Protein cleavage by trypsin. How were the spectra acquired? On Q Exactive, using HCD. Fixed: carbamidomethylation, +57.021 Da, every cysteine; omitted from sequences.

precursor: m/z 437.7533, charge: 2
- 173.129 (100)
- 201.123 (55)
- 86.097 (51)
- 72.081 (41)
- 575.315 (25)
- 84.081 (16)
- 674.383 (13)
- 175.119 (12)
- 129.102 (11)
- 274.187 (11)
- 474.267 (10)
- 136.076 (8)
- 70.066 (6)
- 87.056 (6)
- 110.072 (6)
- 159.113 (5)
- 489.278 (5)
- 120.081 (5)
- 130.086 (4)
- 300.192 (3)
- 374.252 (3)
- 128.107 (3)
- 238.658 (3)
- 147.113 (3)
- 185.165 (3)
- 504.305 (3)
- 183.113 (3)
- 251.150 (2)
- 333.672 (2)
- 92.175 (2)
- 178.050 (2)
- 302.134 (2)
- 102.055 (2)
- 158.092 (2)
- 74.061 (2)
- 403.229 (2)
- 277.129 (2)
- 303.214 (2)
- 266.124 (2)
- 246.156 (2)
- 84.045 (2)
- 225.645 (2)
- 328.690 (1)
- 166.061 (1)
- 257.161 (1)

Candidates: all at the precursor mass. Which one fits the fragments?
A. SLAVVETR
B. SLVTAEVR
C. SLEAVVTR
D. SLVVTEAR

B.

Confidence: near certain
Interpreted peaks: [(173.129, "a2"), (201.123, "b2"), (86.097, "imm(L/I)"), (72.081, "imm(V)"), (575.315, "y5"), (674.383, "y6"), (175.119, "y1"), (274.187, "y2"), (474.267, "y4"), (300.192, "b3"), (183.113, "b2-18"), (302.134, "int TAE"), (102.055, "imm(E)"), (158.092, "y1-17"), (74.061, "imm(T)"), (403.229, "y3"), (84.045, "imm(E-18)"), (328.690, "y6-18^2"), (257.161, "y2-17")]